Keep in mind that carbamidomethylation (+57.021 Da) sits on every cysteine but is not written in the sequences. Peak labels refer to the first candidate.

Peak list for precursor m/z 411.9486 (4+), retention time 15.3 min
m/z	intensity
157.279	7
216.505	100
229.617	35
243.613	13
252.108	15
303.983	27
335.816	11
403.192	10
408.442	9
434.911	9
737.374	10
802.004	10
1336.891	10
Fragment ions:
737.37,y7
252.11,b2
243.61,b4(2+)
Sequences that fit:
  HNPHSPTHDSSITSK (low)
Observed mass: 1643.765 Da

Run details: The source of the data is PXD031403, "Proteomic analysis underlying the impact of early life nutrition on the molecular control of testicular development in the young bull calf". The specimen is from Bos taurus. Experimental condition: material: testes parenchyma. Digestion of the proteins employed trypsin. Data were collected with HCD fragmentation on Q Exactive.